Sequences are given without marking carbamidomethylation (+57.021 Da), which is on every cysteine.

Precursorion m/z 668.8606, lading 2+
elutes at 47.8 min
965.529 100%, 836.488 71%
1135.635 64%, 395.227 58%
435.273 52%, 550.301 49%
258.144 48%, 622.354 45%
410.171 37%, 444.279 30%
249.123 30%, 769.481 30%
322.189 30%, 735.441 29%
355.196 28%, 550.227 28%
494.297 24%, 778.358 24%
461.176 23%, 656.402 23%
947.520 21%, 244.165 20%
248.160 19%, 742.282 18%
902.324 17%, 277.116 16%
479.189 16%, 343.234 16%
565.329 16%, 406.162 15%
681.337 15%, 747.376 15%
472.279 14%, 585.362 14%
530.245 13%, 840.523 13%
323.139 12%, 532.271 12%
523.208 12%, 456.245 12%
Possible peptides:
1. [Gln->pyro-Glu]-QNPSSALALVEPK: 0.99
PTMs: cyclisation to pyroglutamate on the N-terminus | Molecular formula: C59H97N15O20 | Error: +2.4 ppm | Bond coverage: 8 of 12 | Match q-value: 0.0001 | Precursor neutral mass: 1335.707 Da | Order not shown by the fragments: Q1-P3, V10-E11, P12-K13
Ions assigned: {"y2": 244.165, "y4": 472.279, "y5": 585.362, "y6": 656.402, "y7": 769.481, "y8": 840.523, "b3": 323.139, "b4": 410.171, "y3-H2O": 355.196, "b5-H2O": 479.189, "b6-H2O": 550.227, "internal PSSAL": 456.245}

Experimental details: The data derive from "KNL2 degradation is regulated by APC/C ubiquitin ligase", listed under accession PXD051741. Origin (species): Arabidopsis thaliana. The proteins underwent trypsin digestion. The mass spectrometer was maXis.